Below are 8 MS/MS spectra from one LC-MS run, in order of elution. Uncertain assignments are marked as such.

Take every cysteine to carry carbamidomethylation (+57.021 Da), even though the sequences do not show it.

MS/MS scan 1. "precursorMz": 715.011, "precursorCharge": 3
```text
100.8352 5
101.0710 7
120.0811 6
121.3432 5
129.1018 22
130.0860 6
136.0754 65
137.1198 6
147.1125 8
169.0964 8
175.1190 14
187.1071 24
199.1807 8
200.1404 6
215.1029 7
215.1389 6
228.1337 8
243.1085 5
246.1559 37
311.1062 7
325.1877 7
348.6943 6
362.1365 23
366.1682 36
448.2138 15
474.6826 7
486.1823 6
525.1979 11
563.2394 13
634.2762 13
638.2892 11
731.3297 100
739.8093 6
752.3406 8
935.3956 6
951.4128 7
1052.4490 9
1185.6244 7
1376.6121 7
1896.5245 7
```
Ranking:
- DVM[+15.9949]YLKPVQTGYPADSDAR selected as M+1 (firm, 99%)
Backbone bonds with an ion: 11 of 18; Order not shown by the fragments: D1-V2, K6-T10, G11-Y12, S16-D17
Peak labels:
```text
100.8352 5 (?)
101.0710 7 (imm(Q))
120.0811 6 (?)
121.3432 5 (?)
129.1018 22 (?)
130.0860 6 (?)
136.0754 65 (imm(Y))
137.1198 6 (?)
147.1125 8 (?)
169.0964 8 (int(PA))
175.1190 14 (y(1))
187.1071 24 (a(2))
199.1807 8 (?)
200.1404 6 (int(VQ-CO))
215.1029 7 (b(2))
215.1389 6 (?)
228.1337 8 (int(VQ))
243.1085 5 (?)
246.1559 37 (y(2))
311.1062 7 (int(M[+15.9949]Y))
325.1877 7 (int(PVQ))
348.6943 6 (?)
362.1365 23 (b(3))
366.1682 36 (y(7)++)
448.2138 15 (y(4))
474.6826 7 (?)
486.1823 6 (int(PADSD))
525.1979 11 (b(4))
563.2394 13 (y(5))
634.2762 13 (y(6))
638.2892 11 (b(5))
731.3297 100 (y(7))
739.8093 6 (?)
752.3406 8 (?)
935.3956 6 (?)
951.4128 7 (y(9))
1052.4490 9 (?)
1185.6244 7 (?)
1376.6121 7 (?)
1896.5245 7 (?)
```

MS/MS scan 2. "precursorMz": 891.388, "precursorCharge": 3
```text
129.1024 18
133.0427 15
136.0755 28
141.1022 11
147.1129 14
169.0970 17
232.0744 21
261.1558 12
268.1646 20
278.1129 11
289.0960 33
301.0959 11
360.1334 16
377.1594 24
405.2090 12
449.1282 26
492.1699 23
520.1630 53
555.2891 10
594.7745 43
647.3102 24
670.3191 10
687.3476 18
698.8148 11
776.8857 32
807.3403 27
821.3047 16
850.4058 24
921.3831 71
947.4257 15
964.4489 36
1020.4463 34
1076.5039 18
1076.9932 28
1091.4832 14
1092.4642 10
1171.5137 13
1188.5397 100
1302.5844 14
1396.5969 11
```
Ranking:
- ACCGAPGFGTLNYNPAVNCGNAGSNK selected as M+1 (firm, 98%)
Backbone bonds with an ion: 15 of 25; Order not shown by the fragments: A1-C2, C3-G4, P6-F8, G9-L11, N12-Y13, G20-A22, G23-S24
Peak labels:
```text
129.1024 18 (y(1)-H2O)
133.0427 15 (imm(C(cam)))
136.0755 28 (imm(Y))
141.1022 11 (int(AP-CO))
147.1129 14 (y(1))
169.0970 17 (int(AP))
232.0744 21 (b(2))
261.1558 12 (y(2))
268.1646 20 (int(PAV))
278.1129 11 (int(NY))
289.0960 33 (int(CGA))
301.0959 11 (?)
360.1334 16 (?)
377.1594 24 (?)
405.2090 12 (y(4))
449.1282 26 (b(4))
492.1699 23 (a(5))
520.1630 53 (b(5))
555.2891 10 (?)
594.7745 43 (y(12)++)
647.3102 24 (y(7))
670.3191 10 (?)
687.3476 18 (?)
698.8148 11 (?)
776.8857 32 (?)
807.3403 27 (y(8))
821.3047 16 (b(8))
850.4058 24 (?)
921.3831 71 (y(9))
947.4257 15 (?)
964.4489 36 (?)
1020.4463 34 (y(10))
1076.5039 18 (y(21)++)
1076.9932 28 (?)
1091.4832 14 (y(11))
1092.4642 10 (b(11))
1171.5137 13 (y(12)-NH3)
1188.5397 100 (y(12))
1302.5844 14 (y(13))
1396.5969 11 (?)
```

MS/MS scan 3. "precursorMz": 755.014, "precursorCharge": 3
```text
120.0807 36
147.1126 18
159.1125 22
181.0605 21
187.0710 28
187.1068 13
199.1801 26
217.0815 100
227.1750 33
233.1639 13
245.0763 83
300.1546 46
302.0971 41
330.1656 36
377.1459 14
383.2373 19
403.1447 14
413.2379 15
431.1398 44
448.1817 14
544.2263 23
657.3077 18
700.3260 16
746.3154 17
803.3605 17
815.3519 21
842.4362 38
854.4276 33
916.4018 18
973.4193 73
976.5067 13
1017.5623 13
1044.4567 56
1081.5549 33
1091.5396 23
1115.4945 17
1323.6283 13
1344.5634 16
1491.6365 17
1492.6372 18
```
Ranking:
- DEGELLIFDNAAGTDSDDHVK selected as M+2 (firm, 99%)
Backbone bonds with an ion: 15 of 20; Order not shown by the fragments: D1-E2, D9-N10, S16-D18, H19-V20
Peak labels:
```text
120.0807 36 (imm(F))
147.1126 18 (y(1))
159.1125 22 (?)
181.0605 21 (?)
187.0710 28 (int(EG))
187.1068 13 (?)
199.1801 26 (int(LL-CO))
217.0815 100 (a(2))
227.1750 33 (int(LL))
233.1639 13 (?)
245.0763 83 (b(2))
300.1546 46 (int(GEL))
302.0971 41 (b(3))
330.1656 36 (?)
377.1459 14 (int(FDN))
383.2373 19 (y(3))
403.1447 14 (a(4))
413.2379 15 (int(GELL))
431.1398 44 (b(4))
448.1817 14 (int(FDNA))
544.2263 23 (b(5))
657.3077 18 (b(6))
700.3260 16 (y(6))
746.3154 17 (y(14)++)
803.3605 17 (?)
815.3519 21 (y(7))
842.4362 38 (?)
854.4276 33 (?)
916.4018 18 (y(8))
973.4193 73 (y(9))
976.5067 13 (?)
1017.5623 13 (?)
1044.4567 56 (y(10))
1081.5549 33 (?)
1091.5396 23 (?)
1115.4945 17 (y(11))
1323.6283 13 (?)
1344.5634 16 (y(13))
1491.6365 17 (y(14))
1492.6372 18 (y(14) M+1)
```

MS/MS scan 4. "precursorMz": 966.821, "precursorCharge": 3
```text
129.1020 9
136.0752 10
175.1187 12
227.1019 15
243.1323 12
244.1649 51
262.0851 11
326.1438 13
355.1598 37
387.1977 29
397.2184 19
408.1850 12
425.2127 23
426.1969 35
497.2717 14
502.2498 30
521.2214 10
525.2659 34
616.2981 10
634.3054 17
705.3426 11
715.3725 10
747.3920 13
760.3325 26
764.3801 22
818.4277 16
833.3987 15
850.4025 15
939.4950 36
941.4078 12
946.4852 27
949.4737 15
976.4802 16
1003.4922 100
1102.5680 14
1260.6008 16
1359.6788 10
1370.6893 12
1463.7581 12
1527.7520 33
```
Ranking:
- ELIDYLAQPGNGVPEQAVPMM[+15.9949]EVGVPK selected as M+1 (tentative, 45%)
- ELIDYLAQPGNGVPEQAVPM[+15.9949]MEVGVPK selected as M+1 (tentative, 40%)
The peaks do not settle the modification site.
Peak labels, taking the likeliest candidate:
```text
129.1020 9 (y(1)-H2O)
136.0752 10 (imm(Y))
175.1187 12 (?)
227.1019 15 (int(PE))
243.1323 12 (b(2))
244.1649 51 (y(2))
262.0851 11 (?)
326.1438 13 (int(PGNG))
355.1598 37 (int(PEQ))
387.1977 29 (?)
397.2184 19 (?)
408.1850 12 (?)
425.2127 23 (int(PGNGV))
426.1969 35 (int(PEQA))
497.2717 14 (?)
502.2498 30 (y(9)++)
521.2214 10 (?)
525.2659 34 (int(PEQAV))
616.2981 10 (b(5)-H2O)
634.3054 17 (b(5))
705.3426 11 (?)
715.3725 10 (?)
747.3920 13 (b(6))
760.3325 26 (?)
764.3801 22 (y(14)++)
818.4277 16 (b(7))
833.3987 15 (?)
850.4025 15 (?)
939.4950 36 (y(9)-CH4SO)
941.4078 12 (?)
946.4852 27 (b(8))
949.4737 15 (?)
976.4802 16 (y(19)++)
1003.4922 100 (y(9))
1102.5680 14 (y(10))
1260.6008 16 (?)
1359.6788 10 (?)
1370.6893 12 (b(13))
1463.7581 12 (y(14)-CH4SO)
1527.7520 33 (y(14))
```

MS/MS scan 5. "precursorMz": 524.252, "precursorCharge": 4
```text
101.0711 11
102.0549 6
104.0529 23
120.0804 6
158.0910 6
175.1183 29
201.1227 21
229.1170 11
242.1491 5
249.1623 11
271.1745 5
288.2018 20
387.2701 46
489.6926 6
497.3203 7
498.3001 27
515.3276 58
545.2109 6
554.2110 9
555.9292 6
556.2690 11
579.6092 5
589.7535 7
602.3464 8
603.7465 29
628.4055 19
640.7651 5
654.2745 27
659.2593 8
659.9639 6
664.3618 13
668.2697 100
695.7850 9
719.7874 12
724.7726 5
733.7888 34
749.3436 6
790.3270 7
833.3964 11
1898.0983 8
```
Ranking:
- VEEAPAGAQSVEEMLQVLR plus a calcium ion in place of two protons (+37.947 Da), site not determined (tentative, 40%)
- other (tentative, 60%)
Peak labels:
```text
101.0711 11 (imm(Q))
102.0549 6 (imm(E))
104.0529 23 (imm(M))
120.0804 6 (?)
158.0910 6 (y(1)-NH3)
175.1183 29 (y(1))
201.1227 21 (a(2))
229.1170 11 (b(2))
242.1491 5 (int(LQ))
249.1623 11 (?)
271.1745 5 (y(2)-NH3)
288.2018 20 (y(2))
387.2701 46 (y(3))
489.6926 6 (?)
497.3203 7 (y(4)-H2O)
498.3001 27 (y(4)-NH3)
515.3276 58 (y(4))
545.2109 6 (?)
554.2110 9 (?)
555.9292 6 (?)
556.2690 11 (?)
579.6092 5 (?)
589.7535 7 (?)
602.3464 8 (?)
603.7465 29 (?)
628.4055 19 (y(5))
640.7651 5 (?)
654.2745 27 (?)
659.2593 8 (?)
659.9639 6 (?)
664.3618 13 (?)
668.2697 100 (?)
695.7850 9 (?)
719.7874 12 (?)
724.7726 5 (?)
733.7888 34 (?)
749.3436 6 (?)
790.3270 7 (?)
833.3964 11 (y(15)++)
1898.0983 8 (?)
```

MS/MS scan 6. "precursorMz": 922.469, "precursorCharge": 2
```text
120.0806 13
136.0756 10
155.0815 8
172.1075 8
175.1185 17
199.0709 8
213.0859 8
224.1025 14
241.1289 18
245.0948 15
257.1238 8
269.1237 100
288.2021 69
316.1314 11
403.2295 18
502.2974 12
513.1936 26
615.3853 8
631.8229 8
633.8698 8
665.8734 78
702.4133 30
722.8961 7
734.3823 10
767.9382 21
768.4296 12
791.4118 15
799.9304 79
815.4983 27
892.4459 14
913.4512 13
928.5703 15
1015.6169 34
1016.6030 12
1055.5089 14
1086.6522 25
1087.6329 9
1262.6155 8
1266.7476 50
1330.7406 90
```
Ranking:
- EDPGNPM[+15.9949]ASLLSLVDLR selected as M+1 (firm, 98%)
Backbone bonds with an ion: 12 of 16; Order not shown by the fragments: E1-D2, P3-G4, P6-M7, S9-L10
Peak labels:
```text
120.0806 13 (?)
136.0756 10 (?)
155.0815 8 (int(PG))
172.1075 8 (?)
175.1185 17 (y(1))
199.0709 8 (?)
213.0859 8 (int(DP))
224.1025 14 (?)
241.1289 18 (?)
245.0948 15 (int(PM[+15.9949]))
257.1238 8 (?)
269.1237 100 (int(PGN))
288.2021 69 (y(2))
316.1314 11 (int(PM[+15.9949]A))
403.2295 18 (y(3))
502.2974 12 (y(4))
513.1936 26 (b(5))
615.3853 8 (y(5))
631.8229 8 (?)
633.8698 8 (y(12)-CH4SO++)
665.8734 78 (y(12)++)
702.4133 30 (y(6))
722.8961 7 (y(13)++)
734.3823 10 (?)
767.9382 21 (?)
768.4296 12 (?)
791.4118 15 (y(15)-NH3++)
799.9304 79 (y(15)++)
815.4983 27 (y(7))
892.4459 14 (?)
913.4512 13 (p-NH3++)
928.5703 15 (?)
1015.6169 34 (y(9))
1016.6030 12 (?)
1055.5089 14 (?)
1086.6522 25 (y(10))
1087.6329 9 (?)
1262.6155 8 (?)
1266.7476 50 (y(12)-CH4SO)
1330.7406 90 (y(12))
```

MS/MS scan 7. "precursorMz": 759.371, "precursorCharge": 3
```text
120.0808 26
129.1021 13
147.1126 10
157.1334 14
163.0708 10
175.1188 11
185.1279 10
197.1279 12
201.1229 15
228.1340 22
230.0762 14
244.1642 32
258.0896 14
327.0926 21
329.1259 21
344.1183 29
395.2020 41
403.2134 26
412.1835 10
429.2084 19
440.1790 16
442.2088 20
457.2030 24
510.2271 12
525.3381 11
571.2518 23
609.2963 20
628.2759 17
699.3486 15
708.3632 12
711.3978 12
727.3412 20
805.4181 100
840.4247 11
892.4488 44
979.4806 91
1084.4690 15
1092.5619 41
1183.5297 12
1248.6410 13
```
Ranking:
- DNGGLPCALEGVLSSPVVDGYR selected as M+1 (firm, 99%)
Backbone bonds with an ion: 14 of 21; Order not shown by the fragments: D1-N2, P6-E10, G20-Y21
Peak labels:
```text
120.0808 26 (?)
129.1021 13 (?)
147.1126 10 (?)
157.1334 14 (int(AL-CO))
163.0708 10 (?)
175.1188 11 (y(1))
185.1279 10 (int(AL))
197.1279 12 (int(PV))
201.1229 15 (int(LS))
228.1340 22 (int(GGL))
230.0762 14 (b(2))
244.1642 32 (?)
258.0896 14 (int(PC))
327.0926 21 (b(4)-NH3)
329.1259 21 (int(PCA))
344.1183 29 (b(4))
395.2020 41 (y(3))
403.2134 26 (y(7)++)
412.1835 10 (?)
429.2084 19 (a(5))
440.1790 16 (b(5)-NH3)
442.2088 20 (int(LPCA))
457.2030 24 (b(5))
510.2271 12 (y(4))
525.3381 11 (?)
571.2518 23 (int(PCALE))
609.2963 20 (y(5))
628.2759 17 (int(PCALEG))
699.3486 15 (?)
708.3632 12 (y(6))
711.3978 12 (?)
727.3412 20 (?)
805.4181 100 (y(7))
840.4247 11 (?)
892.4488 44 (y(8))
979.4806 91 (y(9))
1084.4690 15 (b(11))
1092.5619 41 (y(10))
1183.5297 12 (b(12))
1248.6410 13 (y(12))
```

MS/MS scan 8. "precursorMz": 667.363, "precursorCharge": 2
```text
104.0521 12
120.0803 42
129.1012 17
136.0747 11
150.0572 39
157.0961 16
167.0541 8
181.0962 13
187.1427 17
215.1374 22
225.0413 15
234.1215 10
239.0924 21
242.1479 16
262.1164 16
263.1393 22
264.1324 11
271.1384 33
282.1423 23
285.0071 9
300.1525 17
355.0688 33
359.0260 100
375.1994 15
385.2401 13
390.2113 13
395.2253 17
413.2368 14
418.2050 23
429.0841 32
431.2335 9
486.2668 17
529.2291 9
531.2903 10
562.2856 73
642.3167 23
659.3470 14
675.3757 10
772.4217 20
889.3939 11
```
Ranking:
- GVNFIQIPTTLM (firm, 99%)
Backbone bonds with an ion: 8 of 11; Order not shown by the fragments: G1-V2, P8-T10
Peak labels:
```text
104.0521 12 (imm(M))
120.0803 42 (imm(F))
129.1012 17 (a(2))
136.0747 11 (?)
150.0572 39 (y(1))
157.0961 16 (b(2))
167.0541 8 (?)
181.0962 13 (?)
187.1427 17 (int(TL-CO))
215.1374 22 (int(TL))
225.0413 15 (?)
234.1215 10 (int(NF-CO))
239.0924 21 (?)
242.1479 16 (int(IQ))
262.1164 16 (int(NF))
263.1393 22 (y(2))
264.1324 11 (?)
271.1384 33 (b(3))
282.1423 23 (int(PTT-H2O))
285.0071 9 (?)
300.1525 17 (int(PTT))
355.0688 33 (?)
359.0260 100 (?)
375.1994 15 (int(NFI))
385.2401 13 (?)
390.2113 13 (a(4))
395.2253 17 (?)
413.2368 14 (int(IPTT))
418.2050 23 (b(4))
429.0841 32 (?)
431.2335 9 (?)
486.2668 17 (?)
529.2291 9 (?)
531.2903 10 (b(5))
562.2856 73 (y(5))
642.3167 23 (b(6)-NH3)
659.3470 14 (b(6))
675.3757 10 (y(6))
772.4217 20 (?)
889.3939 11 (?)
```

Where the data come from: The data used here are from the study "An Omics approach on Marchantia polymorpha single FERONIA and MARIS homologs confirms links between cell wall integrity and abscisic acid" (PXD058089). The analysed material came from Marchantia polymorpha. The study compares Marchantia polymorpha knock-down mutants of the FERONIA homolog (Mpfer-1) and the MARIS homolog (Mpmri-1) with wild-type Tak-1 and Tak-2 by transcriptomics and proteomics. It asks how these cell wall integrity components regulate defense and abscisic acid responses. Proteins were proteolysed with trypsin. Fragment spectra were generated by HCD and measured on Q Exactive Plus.